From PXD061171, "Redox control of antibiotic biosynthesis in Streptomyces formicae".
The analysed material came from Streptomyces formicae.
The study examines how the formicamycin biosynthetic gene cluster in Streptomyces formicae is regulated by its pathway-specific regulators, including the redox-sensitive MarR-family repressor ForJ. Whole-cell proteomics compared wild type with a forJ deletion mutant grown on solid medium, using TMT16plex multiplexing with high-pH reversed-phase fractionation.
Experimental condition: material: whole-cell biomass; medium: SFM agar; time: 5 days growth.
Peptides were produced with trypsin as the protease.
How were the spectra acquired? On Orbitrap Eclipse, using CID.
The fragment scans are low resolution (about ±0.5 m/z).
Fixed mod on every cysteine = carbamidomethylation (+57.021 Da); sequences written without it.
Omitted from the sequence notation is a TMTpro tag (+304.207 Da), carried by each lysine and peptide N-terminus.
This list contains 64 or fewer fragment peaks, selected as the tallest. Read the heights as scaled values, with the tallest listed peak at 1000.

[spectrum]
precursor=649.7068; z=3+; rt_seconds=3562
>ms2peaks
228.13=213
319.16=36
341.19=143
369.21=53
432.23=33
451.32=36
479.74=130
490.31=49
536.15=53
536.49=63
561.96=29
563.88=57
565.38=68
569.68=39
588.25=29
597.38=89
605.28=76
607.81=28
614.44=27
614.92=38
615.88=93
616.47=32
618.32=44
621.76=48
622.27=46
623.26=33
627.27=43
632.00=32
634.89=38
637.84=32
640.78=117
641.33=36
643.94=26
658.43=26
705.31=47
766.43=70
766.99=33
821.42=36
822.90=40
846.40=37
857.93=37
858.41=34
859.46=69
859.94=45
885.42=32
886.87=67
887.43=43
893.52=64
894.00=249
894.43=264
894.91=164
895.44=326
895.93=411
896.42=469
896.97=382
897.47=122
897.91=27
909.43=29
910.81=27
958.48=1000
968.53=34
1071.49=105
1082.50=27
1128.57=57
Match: KQNFYNQLAGR - 90%
Mods: only the fixed ones
Elemental formula: C75[13C]14H141N21[15N]4O23
Monoisotopic mass: 1946.0983 Da
Share of listed intensity explained: 3%
Cleavages seen: 5 of 10
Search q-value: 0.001
Marked peaks:
b7++ 766.43
y7 821.42
y8 968.53
y9 1082.50
y6 658.43